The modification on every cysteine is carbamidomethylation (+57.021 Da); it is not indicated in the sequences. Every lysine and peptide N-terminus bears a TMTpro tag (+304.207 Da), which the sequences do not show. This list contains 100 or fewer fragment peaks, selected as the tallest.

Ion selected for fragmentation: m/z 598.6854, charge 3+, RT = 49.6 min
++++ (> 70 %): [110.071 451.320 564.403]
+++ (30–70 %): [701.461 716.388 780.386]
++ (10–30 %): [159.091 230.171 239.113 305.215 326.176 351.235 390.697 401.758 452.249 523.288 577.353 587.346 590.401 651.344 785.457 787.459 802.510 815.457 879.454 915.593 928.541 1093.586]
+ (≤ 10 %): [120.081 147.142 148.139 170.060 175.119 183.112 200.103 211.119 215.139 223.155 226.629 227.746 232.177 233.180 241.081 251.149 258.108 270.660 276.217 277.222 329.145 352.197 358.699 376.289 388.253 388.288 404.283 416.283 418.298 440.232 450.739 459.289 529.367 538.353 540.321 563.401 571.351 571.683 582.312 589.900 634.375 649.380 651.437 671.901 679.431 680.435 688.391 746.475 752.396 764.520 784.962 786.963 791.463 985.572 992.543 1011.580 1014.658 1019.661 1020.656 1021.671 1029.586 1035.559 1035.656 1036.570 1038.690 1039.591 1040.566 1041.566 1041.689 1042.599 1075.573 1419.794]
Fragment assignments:
451.320 → y1
564.403 → y2
701.461 → y3
351.235 → y3^2
802.510 → y4
401.758 → y4^2
915.593 → y5
1014.658 → y6
671.901 → y9^2
452.249 → b1
523.288 → b2
651.344 → b3
780.386 → b4
879.454 → b5
992.543 → b6
1093.586 → b7
459.289 → b2-CH4SO
587.346 → b3-CH4SO
716.388 → b4-CH4SO
815.457 → b5-CH4SO
928.541 → b6-CH4SO
1029.586 → b7-CH4SO
1075.573 → b7-H2O
752.396 → a4
577.353 → prec-CH4SO^3
200.103 → internal AQ
211.119 → internal TH-CO
215.139 → internal LT
223.155 → internal HL-CO
239.113 → internal TH
251.149 → internal HL
258.108 → internal QE
329.145 → internal AQE
352.197 → internal LTH
110.071 → Imm-H
305.215 → whole tag
Interpretation: M[+15.9949]AQEVLTHLK
Conf.: 99%
Alternatives: none
Mods: oxidation on M1
Elemental formula: C67[13C]14H138N16[15N]4O22S
Explained intensity: 64%
Cleavages seen: 9 of 9
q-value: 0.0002
Protein match: Exportin-1 (XPO1, O14980)
Protein positions: 45-54
Measured neutral mass: 1793.034 Da
Order not shown by the fragments: none

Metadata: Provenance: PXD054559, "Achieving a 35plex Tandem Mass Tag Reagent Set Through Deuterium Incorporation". Organism(s): Homo sapiens. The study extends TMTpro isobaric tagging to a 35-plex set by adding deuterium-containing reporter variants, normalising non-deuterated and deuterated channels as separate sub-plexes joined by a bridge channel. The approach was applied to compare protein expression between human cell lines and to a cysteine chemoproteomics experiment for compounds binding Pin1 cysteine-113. The sample: material: cells. Enzyme used for proteolysis: trypsin. Fragment ions were generated by HCD.